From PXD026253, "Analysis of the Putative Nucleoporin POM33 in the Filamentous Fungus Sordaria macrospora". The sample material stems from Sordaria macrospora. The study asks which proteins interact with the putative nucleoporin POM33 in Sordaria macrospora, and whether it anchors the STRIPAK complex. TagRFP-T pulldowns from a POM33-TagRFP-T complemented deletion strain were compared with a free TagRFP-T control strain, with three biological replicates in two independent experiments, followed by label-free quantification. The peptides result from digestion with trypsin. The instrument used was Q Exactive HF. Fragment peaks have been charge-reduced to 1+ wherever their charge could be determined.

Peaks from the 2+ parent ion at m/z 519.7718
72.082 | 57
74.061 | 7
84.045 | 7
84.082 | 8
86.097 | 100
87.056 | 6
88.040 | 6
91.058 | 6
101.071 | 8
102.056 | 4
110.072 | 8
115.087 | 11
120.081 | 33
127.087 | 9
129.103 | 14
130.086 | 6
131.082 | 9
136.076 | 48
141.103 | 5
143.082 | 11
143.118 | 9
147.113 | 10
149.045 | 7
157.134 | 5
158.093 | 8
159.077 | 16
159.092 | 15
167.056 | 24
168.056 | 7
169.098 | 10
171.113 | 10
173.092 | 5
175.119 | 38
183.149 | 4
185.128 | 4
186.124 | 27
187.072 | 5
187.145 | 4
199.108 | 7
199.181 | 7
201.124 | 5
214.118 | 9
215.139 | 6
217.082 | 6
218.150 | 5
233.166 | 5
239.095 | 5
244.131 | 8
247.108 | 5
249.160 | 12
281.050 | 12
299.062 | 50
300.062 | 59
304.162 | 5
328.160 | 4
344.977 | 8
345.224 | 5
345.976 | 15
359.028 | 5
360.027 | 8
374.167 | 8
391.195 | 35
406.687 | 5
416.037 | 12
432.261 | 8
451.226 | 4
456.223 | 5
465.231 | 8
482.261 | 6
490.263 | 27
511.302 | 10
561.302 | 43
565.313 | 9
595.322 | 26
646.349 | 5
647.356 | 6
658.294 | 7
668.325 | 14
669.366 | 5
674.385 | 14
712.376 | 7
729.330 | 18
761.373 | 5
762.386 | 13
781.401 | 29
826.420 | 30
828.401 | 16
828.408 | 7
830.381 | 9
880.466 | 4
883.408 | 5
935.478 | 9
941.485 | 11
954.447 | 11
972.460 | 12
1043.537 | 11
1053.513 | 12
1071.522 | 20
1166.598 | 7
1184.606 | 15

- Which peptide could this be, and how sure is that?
  SAVWYSVAR
Confidence: firm, 99%

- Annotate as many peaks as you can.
  175.119	y1
345.224	y3
432.261	y4
595.322	y5
781.401	y6
880.466	y7
159.077	b2
158.093	y1-NH3
131.082	a2
72.082	V immonium
136.076	Y immonium
159.092	W immonium

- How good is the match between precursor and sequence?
  The calculated m/z is 519.7720, so the error is -0.4 ppm.